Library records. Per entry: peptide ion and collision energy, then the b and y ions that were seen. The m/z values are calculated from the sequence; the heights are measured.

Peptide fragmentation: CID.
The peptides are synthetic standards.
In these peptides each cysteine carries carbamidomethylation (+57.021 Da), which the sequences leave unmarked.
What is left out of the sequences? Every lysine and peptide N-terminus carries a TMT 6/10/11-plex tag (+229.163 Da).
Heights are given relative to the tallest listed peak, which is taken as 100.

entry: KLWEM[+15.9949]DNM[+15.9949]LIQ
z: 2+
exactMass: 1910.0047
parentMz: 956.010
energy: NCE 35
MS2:
587.4281, 6 b1
634.3229, 2 y5
639.3519, 17 b6^2+
696.3733, 12 b7^2+
700.5121, 4 b2
769.8910, 27 b8^2+
826.4330, 81 b9^2+
882.9751, 100 b10^2+
886.5915, 6 b3
1015.6341, 8 b4
1162.6694, 2 b5
1277.6964, 15 b6
1391.7394, 2 b7

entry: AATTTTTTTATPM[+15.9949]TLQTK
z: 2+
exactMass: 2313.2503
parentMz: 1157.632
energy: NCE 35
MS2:
376.2757, 13 y1
473.2921, 20 b3
477.3234, 13 y2
574.3398, 20 b4
605.3820, 13 y3
618.3470, 7 y9^2+
675.3875, 20 b5
718.4661, 13 y4
776.4351, 27 b6
819.5137, 13 y5
877.4828, 27 b7
921.4900, 7 y15^2+
972.0139, 7 y16^2+
978.5305, 47 b8
1007.5324, 7 y17^2+
1063.6019, 93 y7
1079.5781, 47 b9
1164.6495, 20 y8
1235.6866, 27 y9
1251.6630, 100 b11
1336.7344, 27 y10
1437.7821, 20 y11
1538.8297, 20 y12
1639.8774, 7 y13
1740.9250, 7 y14
1837.9414, 7 b16
1841.9728, 7 y15
1938.9891, 7 b17

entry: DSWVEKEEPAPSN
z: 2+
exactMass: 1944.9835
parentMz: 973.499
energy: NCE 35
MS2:
317.1456, 7 y3
345.1971, 10 b1
432.2292, 2 b2
485.2354, 10 y5
602.3423, 17 b6^2+
614.2780, 3 y6
615.3142, 2 y9^2+
618.3085, 5 b3
666.8636, 19 b7^2+
717.3769, 17 b4
731.3849, 56 b8^2+
743.3206, 1 y7
757.8881, 2 y11^2+
779.9113, 22 b9^2+
801.4041, 13 y12^2+
815.4299, 100 b10^2+
846.4195, 18 b5
863.9562, 4 b11^2+
907.4723, 21 b12^2+
1100.5785, 8 y8
1203.6774, 8 b6
1229.6211, 7 y9
1328.6896, 2 y10
1332.7200, 18 b7
1461.7626, 43 b8
1514.7688, 3 y11
1601.8009, 9 y12
1629.8524, 9 b10

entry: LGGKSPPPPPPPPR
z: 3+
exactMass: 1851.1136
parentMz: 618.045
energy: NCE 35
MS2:
282.1686, 4 y5^2+
330.6950, 7 y6^2+
343.2543, 3 b1
369.2245, 2 y3
379.2214, 8 y7^2+
400.2757, 1 b2
407.7812, 12 b4^2+
427.7478, 7 y8^2+
451.2972, 37 b5^2+
457.2972, 1 b3
466.2773, 5 y4
476.2742, 16 y9^2+
499.8236, 8 b6^2+
519.7902, 2 y10^2+
548.3500, 7 b7^2+
563.3300, 14 y5
596.8763, 100 b8^2+
645.4027, 9 b9^2+
660.3828, 21 y6
693.9291, 11 b10^2+
698.4191, 4 y11^2+
726.9299, 3 y12^2+
742.4555, 3 b11^2+
755.4406, 23 y13^2+
757.4355, 25 y7
790.9819, 1 b12^2+
814.5551, 5 b4
839.5082, 7 b13^2+
854.4883, 18 y8
901.5871, 12 b5
951.5411, 17 y9
1038.5731, 4 y10

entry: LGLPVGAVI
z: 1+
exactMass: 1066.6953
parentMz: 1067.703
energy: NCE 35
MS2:
343.2543, 7 b1
400.2757, 27 b2
513.3598, 90 b3
555.3501, 23 y6
610.4125, 9 b4
668.4341, 3 y7
709.4810, 45 b5
725.4556, 2 y8
766.5024, 32 b6
837.5396, 93 b7
936.6080, 100 b8

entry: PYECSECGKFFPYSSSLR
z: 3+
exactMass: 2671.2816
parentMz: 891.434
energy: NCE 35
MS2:
375.2350, 2 y3
462.2671, 6 y4
490.2863, 4 b2
549.2991, 3 y5
619.3289, 12 b3
712.3624, 4 y6
730.9086, 4 y10^2+
759.4193, 8 y11^2+
779.3596, 4 b4
785.3757, 33 b9^2+
809.4152, 35 y7
839.4346, 35 y12^2+
858.9099, 100 b10^2+
866.3916, 6 b5
903.9559, 2 y13^2+
932.4442, 50 b11^2+
947.4720, 4 y14^2+
956.4836, 15 y8
980.9705, 2 b12^2+
995.4341, 15 b6
1027.4873, 23 y15^2+
1062.5022, 9 b13^2+
1092.0085, 15 y16^2+
1103.5520, 11 y9
1106.0182, 5 b14^2+
1149.5342, 4 b15^2+
1155.4648, 5 b7
1173.5403, 8 y17^2+
1193.0502, 6 b16^2+
1212.4863, 6 b8
1249.5923, 26 b17^2+
1517.8314, 1 y11
1677.8621, 1 y12

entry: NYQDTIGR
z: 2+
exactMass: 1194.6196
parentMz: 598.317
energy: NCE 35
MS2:
175.1190, 2 y1
232.1404, 1 y2
344.2131, 8 b1
345.2245, 4 y3
426.7141, 3 y7^2+
446.2722, 92 y4
507.2765, 6 b2
561.2991, 4 y5
635.3350, 6 b3
689.3577, 4 y6
750.3620, 100 b4
851.4097, 13 b5
852.4210, 15 y7
964.4937, 10 b6
1021.5152, 9 b7

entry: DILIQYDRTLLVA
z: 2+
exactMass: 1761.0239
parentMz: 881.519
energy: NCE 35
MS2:
345.1971, 18 b1
458.2812, 14 b2
571.3653, 23 b3
623.8533, 5 b8^2+
652.8823, 3 y11^2+
672.4403, 29 y6
674.3771, 9 b9^2+
684.4493, 17 b4
709.4243, 2 y12^2+
730.9192, 28 b10^2+
787.4672, 86 y7
812.5079, 13 b5
836.9954, 100 b12^2+
950.5306, 9 y8
975.5712, 6 b6
1078.5891, 17 y9
1090.5981, 27 b7
1191.6732, 16 y10
1304.7573, 13 y11
1417.8413, 10 y12
1460.8311, 3 b10
1573.9152, 3 b11

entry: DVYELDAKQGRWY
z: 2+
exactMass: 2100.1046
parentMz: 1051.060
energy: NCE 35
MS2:
345.1971, 8 b1
444.2656, 7 b2
524.2616, 1 y3
533.8034, 2 y6^2+
569.3220, 16 y7^2+
581.2831, 5 y4
607.3289, 10 b3
626.8354, 2 y8^2+
683.3774, 7 y9^2+
709.3416, 5 y5
736.3715, 21 b4
747.8987, 8 y10^2+
760.9217, 4 b9^2+
829.4304, 7 y11^2+
849.4556, 9 b5
867.4830, 24 b11^2+
878.9647, 75 y12^2+
960.5226, 23 b12^2+
964.4825, 100 b6
1035.5197, 6 b7
1066.5995, 11 y6
1137.6366, 94 y7
1252.6636, 10 y8
1365.7477, 12 y9
1392.7775, 3 b8
1494.7903, 4 y10
1520.8361, 2 b9
1657.8535, 6 y11
1756.9220, 3 y12

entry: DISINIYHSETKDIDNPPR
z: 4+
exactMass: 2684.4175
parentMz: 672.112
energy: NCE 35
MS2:
272.1717, 2 y2
345.1971, 4 b1
356.1928, 1 y6^2+
369.2245, 8 y3
395.2259, 1 y8^3+
428.9085, 1 y9^3+
458.2812, 4 b2
471.9227, 3 y10^3+
483.2674, 64 y4
500.9334, 3 y11^3+
545.3132, 15 b3
546.6197, 34 y12^3+
592.3353, 6 y8^2+
593.3269, 23 b8^2+
598.2944, 8 y5
600.9741, 19 y13^3+
620.6804, 12 b12^3+
636.8429, 24 b9^2+
638.6688, 14 y14^3+
642.8591, 25 y9^2+
658.3973, 32 b4
659.0228, 33 b13^3+
696.7174, 11 b14^3+
701.3642, 7 b10^2+
707.3804, 23 y10^2+
711.3784, 17 y6
714.3778, 3 y16^3+
735.0598, 86 b15^3+
743.3885, 2 y17^3+
750.8964, 89 y11^2+
751.8881, 25 b11^2+
772.4402, 54 b5
773.0740, 45 b16^3+
781.0832, 4 y18^3+
805.4250, 4 b17^3+
819.4258, 100 y12^2+
826.4053, 6 y7
837.7759, 10 b18^3+
885.5243, 34 b6
900.9575, 40 y13^2+
930.5170, 16 b12^2+
957.4996, 7 y14^2+
988.0305, 1 b13^2+
1014.5211, 4 y15^2+
1048.5876, 25 b7
1114.5791, 2 y17^2+
1171.1211, 1 y18^2+
1185.6465, 4 b8
1207.6338, 1 b17^2+